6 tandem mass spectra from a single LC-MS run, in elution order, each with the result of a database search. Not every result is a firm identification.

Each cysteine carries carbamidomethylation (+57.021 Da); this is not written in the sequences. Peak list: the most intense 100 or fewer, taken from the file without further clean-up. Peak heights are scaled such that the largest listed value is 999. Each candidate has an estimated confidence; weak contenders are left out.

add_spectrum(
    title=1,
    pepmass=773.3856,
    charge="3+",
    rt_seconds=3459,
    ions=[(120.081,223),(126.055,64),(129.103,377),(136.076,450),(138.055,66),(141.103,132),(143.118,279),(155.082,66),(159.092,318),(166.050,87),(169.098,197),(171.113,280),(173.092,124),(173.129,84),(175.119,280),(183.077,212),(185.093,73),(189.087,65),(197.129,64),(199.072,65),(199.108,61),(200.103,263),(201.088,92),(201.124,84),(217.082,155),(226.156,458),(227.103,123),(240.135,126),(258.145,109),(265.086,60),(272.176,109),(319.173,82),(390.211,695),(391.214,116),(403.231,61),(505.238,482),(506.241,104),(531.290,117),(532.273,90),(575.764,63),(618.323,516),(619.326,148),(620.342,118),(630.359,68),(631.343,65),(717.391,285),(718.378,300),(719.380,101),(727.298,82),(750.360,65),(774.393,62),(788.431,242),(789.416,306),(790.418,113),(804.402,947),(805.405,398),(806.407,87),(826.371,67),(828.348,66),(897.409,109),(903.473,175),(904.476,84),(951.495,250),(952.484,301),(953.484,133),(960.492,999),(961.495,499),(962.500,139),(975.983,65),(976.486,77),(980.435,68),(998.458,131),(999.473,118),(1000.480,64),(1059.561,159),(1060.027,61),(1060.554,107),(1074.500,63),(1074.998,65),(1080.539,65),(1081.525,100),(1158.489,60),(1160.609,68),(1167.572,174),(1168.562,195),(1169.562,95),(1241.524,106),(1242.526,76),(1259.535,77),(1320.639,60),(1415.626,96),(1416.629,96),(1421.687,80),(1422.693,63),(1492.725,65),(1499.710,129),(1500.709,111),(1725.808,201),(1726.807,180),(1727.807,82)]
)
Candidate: AQPAPKPEPSFSEYASVQ[+0.9840]VQ[+0.9840]R
P(correct): 0.80
Matched peaks: 120.081 is imm(F); 136.076 is imm(Y); 175.119 is y1; 183.077 is b2-NH3; 200.103 is b2; 240.135 is internal-ASV-H2O; 258.145 is internal-ASV; 403.231 is y3; 532.273 is y4; 620.342 is internal-PAPKPE; 631.343 is y5; 718.378 is y6; 719.380 is y6 isotope; 750.360 is y13++; 789.416 is y7; 790.418 is y7 isotope; 952.484 is y8; 953.484 is y8 isotope; 975.983 is y17++; 976.486 is y17++ isotope; 1060.027 is y19++; 1081.525 is y9; 1168.562 is y10; 1169.562 is y10 isotope; 1499.710 is y13; 1500.709 is y13 isotope; 1725.808 is y15; 1726.807 is y15 isotope; 1727.807 is y15 2nd isotope

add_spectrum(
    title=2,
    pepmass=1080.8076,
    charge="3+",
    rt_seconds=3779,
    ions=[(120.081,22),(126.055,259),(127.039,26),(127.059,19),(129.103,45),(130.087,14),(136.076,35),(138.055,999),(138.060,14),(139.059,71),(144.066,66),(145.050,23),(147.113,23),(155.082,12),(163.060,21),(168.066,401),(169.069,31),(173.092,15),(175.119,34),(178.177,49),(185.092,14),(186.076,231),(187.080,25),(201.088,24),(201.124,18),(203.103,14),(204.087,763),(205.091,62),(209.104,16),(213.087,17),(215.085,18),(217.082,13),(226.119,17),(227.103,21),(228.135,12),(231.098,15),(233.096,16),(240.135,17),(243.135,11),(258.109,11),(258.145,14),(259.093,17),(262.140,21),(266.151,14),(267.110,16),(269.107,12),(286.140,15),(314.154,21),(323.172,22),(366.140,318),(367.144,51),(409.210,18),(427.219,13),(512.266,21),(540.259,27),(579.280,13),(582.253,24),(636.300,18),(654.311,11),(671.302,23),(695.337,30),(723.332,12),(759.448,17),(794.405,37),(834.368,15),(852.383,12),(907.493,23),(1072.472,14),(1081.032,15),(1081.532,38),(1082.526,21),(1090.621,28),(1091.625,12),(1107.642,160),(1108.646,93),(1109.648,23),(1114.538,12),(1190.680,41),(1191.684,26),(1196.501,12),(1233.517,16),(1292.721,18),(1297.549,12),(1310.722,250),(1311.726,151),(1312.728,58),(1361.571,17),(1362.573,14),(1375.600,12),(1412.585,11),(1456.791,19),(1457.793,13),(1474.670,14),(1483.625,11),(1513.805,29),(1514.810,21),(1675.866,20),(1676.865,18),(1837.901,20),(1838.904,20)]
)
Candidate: MTVAHMWFDNQIHEADTTEN[+0.9840]Q[+0.9840]SGVSFDK
P(correct): 0.55
Not ruled out: MTVAHMWFDNQIHEADTTEN[+0.9840]QSGVSFDK as its M+1 isotope (0.15); MTVAHMWFDNQIHEADTTENQ[+0.9840]SGVSFDK as its M+1 isotope (0.05)
Matched peaks, assuming the first: 120.081 is imm(F); 129.103 is y1-H2O; 130.087 is y1-NH3; 147.113 is y1; 215.085 is b2-H2O; 233.096 is b2; 262.140 is y2; 314.154 is b3-H2O; 409.210 is y3; 512.266 is a5; 540.259 is b5; 671.302 is b6; 1196.501 is y11-NH3; 1233.517 is b10; 1297.549 is y12-NH3; 1361.571 is b11; 1362.573 is b11 isotope; 1412.585 is y13-NH3; 1474.670 is b12; 1483.625 is y14-NH3

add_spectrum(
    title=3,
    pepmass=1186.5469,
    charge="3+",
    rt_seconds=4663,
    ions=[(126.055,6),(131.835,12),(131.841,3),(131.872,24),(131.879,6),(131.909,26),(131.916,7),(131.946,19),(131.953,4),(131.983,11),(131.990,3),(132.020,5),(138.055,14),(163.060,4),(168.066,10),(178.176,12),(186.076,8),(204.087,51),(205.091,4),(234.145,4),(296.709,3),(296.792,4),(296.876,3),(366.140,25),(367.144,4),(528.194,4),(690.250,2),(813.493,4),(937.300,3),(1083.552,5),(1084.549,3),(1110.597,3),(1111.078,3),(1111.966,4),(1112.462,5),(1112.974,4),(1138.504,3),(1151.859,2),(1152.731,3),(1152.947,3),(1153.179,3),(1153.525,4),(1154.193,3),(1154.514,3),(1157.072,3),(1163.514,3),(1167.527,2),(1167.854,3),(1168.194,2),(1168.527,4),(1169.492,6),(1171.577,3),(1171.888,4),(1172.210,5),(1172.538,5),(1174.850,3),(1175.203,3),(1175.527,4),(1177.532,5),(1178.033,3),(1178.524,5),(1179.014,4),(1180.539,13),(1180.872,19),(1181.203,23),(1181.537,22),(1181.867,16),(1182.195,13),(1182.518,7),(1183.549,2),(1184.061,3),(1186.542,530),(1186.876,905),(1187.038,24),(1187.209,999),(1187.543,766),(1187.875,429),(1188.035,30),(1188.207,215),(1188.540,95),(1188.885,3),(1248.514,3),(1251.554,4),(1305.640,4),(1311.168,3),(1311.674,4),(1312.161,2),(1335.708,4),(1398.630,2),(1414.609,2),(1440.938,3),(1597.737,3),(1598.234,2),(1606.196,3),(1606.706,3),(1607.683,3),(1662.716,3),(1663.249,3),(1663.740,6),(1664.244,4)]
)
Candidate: KECEN[+0.9840]CDCLQ[+0.9840]GFQLTHSLGGGTGSGMGTLLISK
P(correct): 0.35
Matched peaks: 234.145 is y2; 937.300 is b7; 1111.966 is b18++; 1112.462 is b18++ isotope; 1112.974 is b18++ 2nd isotope; 1180.539 is precursor-H2O+++; 1180.872 is precursor-H2O+++ isotope; 1181.203 is precursor-H2O+++ 2nd isotope; 1181.537 is precursor-H2O+++ 3rd isotope; 1186.542 is precursor+++; 1186.876 is precursor+++ isotope; 1187.209 is precursor+++ 2nd isotope; 1187.543 is precursor+++ 3rd isotope; 1311.168 is y26++; 1311.674 is y26++ isotope; 1335.708 is y15; 1606.196 is b30++; 1606.706 is b30++ isotope; 1662.716 is b31++

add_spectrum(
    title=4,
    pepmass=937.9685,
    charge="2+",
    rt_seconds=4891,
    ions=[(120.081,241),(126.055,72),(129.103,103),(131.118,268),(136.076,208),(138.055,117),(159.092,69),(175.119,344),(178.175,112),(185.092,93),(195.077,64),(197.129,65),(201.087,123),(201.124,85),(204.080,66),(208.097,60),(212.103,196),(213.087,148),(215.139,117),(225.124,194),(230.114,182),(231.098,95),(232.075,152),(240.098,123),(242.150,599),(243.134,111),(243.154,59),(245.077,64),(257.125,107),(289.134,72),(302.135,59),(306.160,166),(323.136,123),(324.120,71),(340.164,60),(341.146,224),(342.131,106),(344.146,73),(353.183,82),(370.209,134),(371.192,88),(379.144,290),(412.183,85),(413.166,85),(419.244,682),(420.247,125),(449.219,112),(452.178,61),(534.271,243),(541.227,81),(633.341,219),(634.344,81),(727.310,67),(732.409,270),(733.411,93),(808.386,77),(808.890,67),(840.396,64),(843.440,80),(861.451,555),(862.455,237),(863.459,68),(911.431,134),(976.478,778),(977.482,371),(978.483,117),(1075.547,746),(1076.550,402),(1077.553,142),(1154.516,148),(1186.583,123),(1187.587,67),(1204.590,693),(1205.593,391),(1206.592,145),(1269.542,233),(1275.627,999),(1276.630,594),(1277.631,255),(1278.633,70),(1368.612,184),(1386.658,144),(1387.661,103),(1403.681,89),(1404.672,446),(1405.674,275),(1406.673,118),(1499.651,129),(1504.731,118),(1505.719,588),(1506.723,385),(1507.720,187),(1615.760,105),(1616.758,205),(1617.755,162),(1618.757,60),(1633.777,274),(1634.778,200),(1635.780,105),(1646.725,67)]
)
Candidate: LQQTQ[+0.9840]AQ[+0.9840]VDEVVDIMR
P(correct): 0.99
Modifications: deamidation on Q5 and deamidation on Q7; Molecular formula: C78H131N21O30S; Monoisotopic mass: 1873.9091 Da
Matched peaks: 175.119 is y1; 201.087 is internal-Q[+0.9840]A; 212.103 is internal-QT-H2O; 213.087 is internal-TQ[+0.9840]-H2O; 225.124 is b2-NH3; 230.114 is internal-QT; 231.098 is internal-TQ[+0.9840]; 242.150 is b2; 243.154 is b2 isotope; 245.077 is internal-DE; 257.125 is internal-QQ; 289.134 is y2-NH3; 302.135 is internal-TQ[+0.9840]A; 306.160 is y2; 344.146 is internal-Q[+0.9840]VD; 353.183 is b3-NH3; 370.209 is b3; 419.244 is y3; 420.247 is y3 isotope; 534.271 is y4; 633.341 is y5; 634.344 is y5 isotope; 732.409 is y6; 733.411 is y6 isotope; 808.386 is y14-H2O++; 808.890 is y14-H2O++ isotope; 843.440 is y7-H2O; 861.451 is y7; 862.455 is y7 isotope; 863.459 is y7 2nd isotope; 976.478 is y8; 977.482 is y8 isotope; 978.483 is y8 2nd isotope; 1075.547 is y9; 1076.550 is y9 isotope; 1077.553 is y9 2nd isotope; 1186.583 is y10-H2O; 1187.587 is y10-H2O isotope; 1204.590 is y10; 1205.593 is y10 isotope; 1206.592 is y10 2nd isotope; 1275.627 is y11; 1276.630 is y11 isotope; 1277.631 is y11 2nd isotope; 1278.633 is y11 3rd isotope; 1386.658 is y12-H2O; 1387.661 is y12-H2O isotope; 1404.672 is y12; 1405.674 is y12 isotope; 1406.673 is y12 2nd isotope; 1505.719 is y13; 1506.723 is y13 isotope; 1507.720 is y13 2nd isotope; 1615.760 is y14-H2O; 1616.758 is y14-NH3; 1617.755 is y14-NH3 isotope; 1618.757 is y14-NH3 2nd isotope; 1633.777 is y14; 1634.778 is y14 isotope; 1635.780 is y14 2nd isotope

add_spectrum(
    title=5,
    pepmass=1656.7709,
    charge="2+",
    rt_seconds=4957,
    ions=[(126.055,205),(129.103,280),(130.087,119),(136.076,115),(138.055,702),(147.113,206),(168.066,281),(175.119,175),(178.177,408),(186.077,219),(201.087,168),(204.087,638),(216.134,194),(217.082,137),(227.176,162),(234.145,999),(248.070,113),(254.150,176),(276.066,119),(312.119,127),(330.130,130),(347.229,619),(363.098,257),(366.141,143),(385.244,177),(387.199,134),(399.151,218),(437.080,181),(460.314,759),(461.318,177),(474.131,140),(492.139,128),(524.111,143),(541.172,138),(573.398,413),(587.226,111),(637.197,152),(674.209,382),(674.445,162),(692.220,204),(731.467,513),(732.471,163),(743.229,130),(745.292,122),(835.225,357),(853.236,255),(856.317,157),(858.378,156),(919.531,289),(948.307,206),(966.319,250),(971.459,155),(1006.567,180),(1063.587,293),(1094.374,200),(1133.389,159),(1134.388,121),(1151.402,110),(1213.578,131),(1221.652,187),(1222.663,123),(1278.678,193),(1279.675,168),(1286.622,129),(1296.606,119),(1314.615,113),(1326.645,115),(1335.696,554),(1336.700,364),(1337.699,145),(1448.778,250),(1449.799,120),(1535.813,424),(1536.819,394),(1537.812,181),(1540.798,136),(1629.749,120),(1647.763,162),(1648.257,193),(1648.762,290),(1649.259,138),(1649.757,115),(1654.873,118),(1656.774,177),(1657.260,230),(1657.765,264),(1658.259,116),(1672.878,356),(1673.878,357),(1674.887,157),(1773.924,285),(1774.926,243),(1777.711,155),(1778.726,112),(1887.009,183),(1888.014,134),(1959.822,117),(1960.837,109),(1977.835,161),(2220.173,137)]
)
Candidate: EAESCDCLQ[+0.9840]GFQLTHSLGGGTGSGMGTLLISK
P(correct): 0.15
Not ruled out: EAESCDCLQ[+0.9840]GFQLTHSLGGGTGSGMGTLLLSK (0.15)
Matched peaks, assuming the first: 129.103 is y1-H2O; 130.087 is y1-NH3; 147.113 is y1; 201.087 is b2; 216.134 is y2-H2O; 217.082 is internal-ES; 227.176 is internal-LL; 234.145 is y2; 248.070 is internal-SC; 276.066 is internal-CD; 312.119 is b3-H2O; 330.130 is b3; 347.229 is y3; 363.098 is internal-SCD; 385.244 is internal-GTLL; 399.151 is b4-H2O; 460.314 is y4; 461.318 is y4 isotope; 492.139 is internal-ESCD; 573.398 is y5; 674.209 is b6-H2O; 674.445 is y6; 692.220 is b6; 731.467 is y7; 732.471 is y7 isotope; 919.531 is y9; 1006.567 is y10; 1063.587 is y11; 1094.374 is b9; 1133.389 is b10-H2O; 1134.388 is b10-H2O isotope; 1151.402 is b10; 1221.652 is y13; 1222.663 is y13 isotope; 1278.678 is y14; 1279.675 is y14 isotope; 1335.696 is y15; 1336.700 is y15 isotope; 1337.699 is y15 2nd isotope; 1448.778 is y16; 1535.813 is y17; 1536.819 is y17 isotope; 1537.812 is y17 2nd isotope; 1647.763 is precursor-H2O++; 1648.257 is precursor-H2O++ isotope; 1648.762 is precursor-H2O++ 2nd isotope; 1649.259 is precursor-H2O++ 3rd isotope; 1654.873 is y18-H2O; 1656.774 is precursor++; 1672.878 is y18; 1673.878 is y18 isotope; 1674.887 is y18 2nd isotope; 1773.924 is y19; 1774.926 is y19 isotope; 1777.711 is b15; 1778.726 is b15 isotope; 1887.009 is y20; 1888.014 is y20 isotope; 1959.822 is b17-H2O; 1960.837 is b17-H2O isotope; 1977.835 is b17

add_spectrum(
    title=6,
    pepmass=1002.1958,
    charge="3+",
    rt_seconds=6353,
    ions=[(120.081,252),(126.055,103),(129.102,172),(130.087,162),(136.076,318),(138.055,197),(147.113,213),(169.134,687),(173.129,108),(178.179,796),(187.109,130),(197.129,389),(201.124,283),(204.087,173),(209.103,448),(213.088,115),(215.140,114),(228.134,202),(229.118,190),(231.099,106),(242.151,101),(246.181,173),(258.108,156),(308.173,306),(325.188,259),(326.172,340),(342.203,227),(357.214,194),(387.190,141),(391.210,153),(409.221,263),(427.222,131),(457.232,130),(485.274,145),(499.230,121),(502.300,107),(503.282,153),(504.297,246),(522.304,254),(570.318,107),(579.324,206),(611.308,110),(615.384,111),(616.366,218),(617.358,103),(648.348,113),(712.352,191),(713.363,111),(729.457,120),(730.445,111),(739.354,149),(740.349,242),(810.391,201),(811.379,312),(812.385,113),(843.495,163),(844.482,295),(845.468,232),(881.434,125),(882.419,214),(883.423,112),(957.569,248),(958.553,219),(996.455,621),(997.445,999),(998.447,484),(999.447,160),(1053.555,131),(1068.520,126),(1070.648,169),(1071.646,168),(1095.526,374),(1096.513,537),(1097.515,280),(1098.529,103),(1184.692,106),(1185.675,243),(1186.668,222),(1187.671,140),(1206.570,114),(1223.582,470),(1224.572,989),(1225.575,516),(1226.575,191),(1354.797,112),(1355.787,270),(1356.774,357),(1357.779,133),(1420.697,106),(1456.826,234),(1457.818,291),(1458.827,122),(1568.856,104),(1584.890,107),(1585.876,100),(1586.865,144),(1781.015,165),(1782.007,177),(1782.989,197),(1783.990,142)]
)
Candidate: AHVTLGCAADVQ[+0.9840]PVQTGLDLLDILQQ[+0.9840]VK
P(correct): 0.70
Matched peaks: 129.102 is y1-H2O; 130.087 is y1-NH3; 147.113 is y1; 209.103 is b2; 246.181 is y2; 258.108 is internal-AAD; 308.173 is b3; 325.188 is internal-PVQ; 326.172 is internal-VQ[+0.9840]P; 342.203 is internal-LDL; 357.214 is y3-H2O; 387.190 is internal-TGLD; 391.210 is b4-H2O; 409.221 is b4; 457.232 is internal-DLLD; 485.274 is y4-H2O; 503.282 is y4; 504.297 is b5-H2O; 522.304 is b5; 579.324 is b6; 616.366 is y5; 729.457 is y6; 739.354 is b7; 810.391 is b8; 844.482 is y7; 881.434 is b9; 957.569 is y8; 996.455 is b10; 1053.555 is y19-H2O++; 1070.648 is y9; 1071.646 is y9 isotope; 1095.526 is b11; 1185.675 is y10; 1206.570 is b12-H2O; 1224.572 is b12; 1225.575 is b12 isotope; 1226.575 is b12 2nd isotope; 1355.787 is y12; 1420.697 is b14; 1456.826 is y13; 1457.818 is y13 isotope; 1458.827 is y13 2nd isotope; 1584.890 is y14; 1781.015 is y16; 1782.007 is y16 isotope

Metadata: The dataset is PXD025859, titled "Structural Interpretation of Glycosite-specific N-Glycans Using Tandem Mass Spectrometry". Sample conditions: organism: Mus musculus; material: brain; treatment: sialidase. The digestion used trypsin. Precursors were fragmented using HCD; instrument: Orbitrap Fusion Lumos.